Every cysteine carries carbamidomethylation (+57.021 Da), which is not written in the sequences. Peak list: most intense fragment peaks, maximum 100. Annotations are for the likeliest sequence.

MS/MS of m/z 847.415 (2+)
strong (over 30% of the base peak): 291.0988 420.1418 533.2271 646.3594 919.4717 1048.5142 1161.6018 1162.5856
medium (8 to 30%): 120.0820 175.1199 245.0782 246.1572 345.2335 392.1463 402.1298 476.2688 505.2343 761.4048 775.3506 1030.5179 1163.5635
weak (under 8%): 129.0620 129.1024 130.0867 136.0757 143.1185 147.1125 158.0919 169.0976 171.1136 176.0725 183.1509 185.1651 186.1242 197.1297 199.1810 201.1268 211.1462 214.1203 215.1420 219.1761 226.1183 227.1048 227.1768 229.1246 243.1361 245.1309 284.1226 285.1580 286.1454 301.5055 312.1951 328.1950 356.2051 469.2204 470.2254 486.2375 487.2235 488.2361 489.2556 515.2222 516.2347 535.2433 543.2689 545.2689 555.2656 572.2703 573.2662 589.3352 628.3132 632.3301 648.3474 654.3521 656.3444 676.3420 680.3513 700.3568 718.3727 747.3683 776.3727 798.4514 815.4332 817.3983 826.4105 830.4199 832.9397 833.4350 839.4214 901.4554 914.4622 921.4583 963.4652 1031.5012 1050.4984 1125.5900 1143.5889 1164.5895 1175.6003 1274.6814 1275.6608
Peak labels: y1 = 175.1199, y2 = 246.1572, y4 = 476.2688, y7 = 761.4048, y9 = 919.4717, y10 = 1048.5142, y11 = 1161.6018, y12 = 1274.6814, b1 = 176.0725, b2 = 291.0988, b3 = 420.1418, b4 = 533.2271, b6 = 775.3506, y1-NH3 = 158.0919, y8-H2O = 830.4199, y9-H2O = 901.4554, y11-H2O = 1143.5889, b3-H2O = 402.1298, b4-H2O = 515.2222, a3 = 392.1463, a4 = 505.2343, internal GI-CO = 143.1185, internal GI = 171.1136, internal IL-CO = 199.1810, internal EI-CO = 215.1420, internal IL = 227.1768, internal EI = 243.1361, internal DE = 245.0782, internal IM = 245.1309, Imm-F = 120.0820
Shortlist:
* (fo)-FDEILEASDGIMVAR [85%]
Modified residues: formylation on the N-terminus | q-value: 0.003 | Measured neutral mass: 1692.815 Da

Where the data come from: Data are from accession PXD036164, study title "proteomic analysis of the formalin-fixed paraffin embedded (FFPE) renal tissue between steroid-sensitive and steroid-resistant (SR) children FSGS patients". The origin of the sample is Homo sapiens. Recorded for this sample: material: kidney biopsy, formalin-fixed paraffin-embedded; clinical group: focal segmental glomerulosclerosis (children). Digested with trypsin. Measured on Q Exactive HF (HCD).